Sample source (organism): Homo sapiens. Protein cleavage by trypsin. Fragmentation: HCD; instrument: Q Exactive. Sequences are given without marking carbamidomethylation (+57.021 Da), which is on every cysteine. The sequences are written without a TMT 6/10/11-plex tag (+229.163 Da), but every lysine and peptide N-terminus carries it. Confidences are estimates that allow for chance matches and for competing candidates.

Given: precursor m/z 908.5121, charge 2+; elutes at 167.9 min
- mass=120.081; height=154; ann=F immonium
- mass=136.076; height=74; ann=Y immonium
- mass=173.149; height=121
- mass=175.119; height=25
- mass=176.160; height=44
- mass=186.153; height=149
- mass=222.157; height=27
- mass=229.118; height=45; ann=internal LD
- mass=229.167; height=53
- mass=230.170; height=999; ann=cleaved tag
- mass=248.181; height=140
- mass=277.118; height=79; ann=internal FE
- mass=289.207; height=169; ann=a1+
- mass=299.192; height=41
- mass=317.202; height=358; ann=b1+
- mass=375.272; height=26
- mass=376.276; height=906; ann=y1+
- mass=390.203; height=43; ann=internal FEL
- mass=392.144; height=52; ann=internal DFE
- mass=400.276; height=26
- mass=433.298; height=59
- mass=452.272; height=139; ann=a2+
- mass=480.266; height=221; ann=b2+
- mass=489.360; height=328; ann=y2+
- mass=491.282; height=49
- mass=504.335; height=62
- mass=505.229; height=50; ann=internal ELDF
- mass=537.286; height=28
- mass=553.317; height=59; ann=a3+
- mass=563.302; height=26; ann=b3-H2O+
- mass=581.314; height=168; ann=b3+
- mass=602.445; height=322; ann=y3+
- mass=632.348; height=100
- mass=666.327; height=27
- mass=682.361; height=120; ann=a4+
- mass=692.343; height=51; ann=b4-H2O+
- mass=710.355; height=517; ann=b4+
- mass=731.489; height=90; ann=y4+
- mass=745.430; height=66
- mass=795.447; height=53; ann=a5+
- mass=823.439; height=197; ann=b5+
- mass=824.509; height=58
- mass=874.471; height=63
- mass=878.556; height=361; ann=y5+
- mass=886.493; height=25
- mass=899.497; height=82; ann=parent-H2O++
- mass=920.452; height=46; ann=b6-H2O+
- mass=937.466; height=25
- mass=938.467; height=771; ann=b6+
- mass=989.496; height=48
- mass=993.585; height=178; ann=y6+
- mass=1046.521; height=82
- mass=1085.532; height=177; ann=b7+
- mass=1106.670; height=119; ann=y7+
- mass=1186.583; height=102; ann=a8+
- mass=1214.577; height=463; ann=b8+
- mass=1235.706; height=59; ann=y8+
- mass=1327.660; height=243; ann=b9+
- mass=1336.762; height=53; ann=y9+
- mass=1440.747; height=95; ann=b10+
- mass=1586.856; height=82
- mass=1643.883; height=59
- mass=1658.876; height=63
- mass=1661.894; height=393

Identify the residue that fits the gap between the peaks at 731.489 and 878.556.
The difference is 147.067, which corresponds to phenylalanine (F), residue mass 147.068.

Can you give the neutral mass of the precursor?
1815.010 Da, i.e. (m/z − 1.00728) × 2.

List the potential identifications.
#1 SYTELDFELIK - 99%

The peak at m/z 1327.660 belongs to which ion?
Ion: b9+. m/z: 1327.660. Corresponds to the first 9 residues (SYTELDFEL), charge 1+.

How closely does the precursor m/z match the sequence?
Error in ppm: +1.4 (calculated m/z 908.5109).

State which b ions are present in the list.
b1, b2, b3, b4, b5, b6, b7, b8, b9 and b10.